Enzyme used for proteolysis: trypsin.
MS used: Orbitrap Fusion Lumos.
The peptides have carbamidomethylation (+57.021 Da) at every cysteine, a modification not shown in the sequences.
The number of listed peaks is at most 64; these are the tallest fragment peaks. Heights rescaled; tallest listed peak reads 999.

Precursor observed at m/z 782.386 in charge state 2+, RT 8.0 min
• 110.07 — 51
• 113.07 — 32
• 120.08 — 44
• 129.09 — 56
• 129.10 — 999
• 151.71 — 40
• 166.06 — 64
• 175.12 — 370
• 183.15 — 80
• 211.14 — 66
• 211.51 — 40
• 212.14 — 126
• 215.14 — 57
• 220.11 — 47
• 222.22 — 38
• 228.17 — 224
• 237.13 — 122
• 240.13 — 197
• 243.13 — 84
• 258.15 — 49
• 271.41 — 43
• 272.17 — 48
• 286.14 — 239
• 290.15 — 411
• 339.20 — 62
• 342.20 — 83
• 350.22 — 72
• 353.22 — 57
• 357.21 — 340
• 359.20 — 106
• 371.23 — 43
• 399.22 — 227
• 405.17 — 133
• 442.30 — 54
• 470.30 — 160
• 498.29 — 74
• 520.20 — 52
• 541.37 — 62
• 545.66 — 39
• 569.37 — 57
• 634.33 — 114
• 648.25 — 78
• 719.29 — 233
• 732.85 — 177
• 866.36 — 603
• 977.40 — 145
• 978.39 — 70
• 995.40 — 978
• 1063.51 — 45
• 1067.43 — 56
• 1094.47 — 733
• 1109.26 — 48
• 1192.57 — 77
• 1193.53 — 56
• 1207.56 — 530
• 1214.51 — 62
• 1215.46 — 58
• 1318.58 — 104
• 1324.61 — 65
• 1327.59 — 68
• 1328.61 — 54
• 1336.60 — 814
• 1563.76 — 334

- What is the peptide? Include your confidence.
  1. VKELVEFAQDDDR - 0.99

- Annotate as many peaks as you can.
  120.08 is F immonium, 175.12 is y1, 211.14 is b2-NH3, 215.14 is EL-CO internal, 228.17 is b2, 240.13 is KE-H2O internal, 243.13 is EL internal, 258.15 is KE internal, 290.15 is y2, 339.20 is b3-H2O, 342.20 is ELV internal, 353.22 is KEL-H2O internal, 357.21 is b3, 371.23 is KEL internal, 405.17 is y3, 442.30 is a4, 470.30 is b4, 520.20 is y4, 541.37 is a5, 569.37 is b5, 648.25 is y5, 719.29 is y6, 732.85 is y12++, 866.36 is y7, 977.40 is y8-H2O, 978.39 is y8-NH3, 995.40 is y8, 1094.47 is y9, 1207.56 is y10, 1318.58 is y11-H2O, 1336.60 is y11, 1563.76 is parent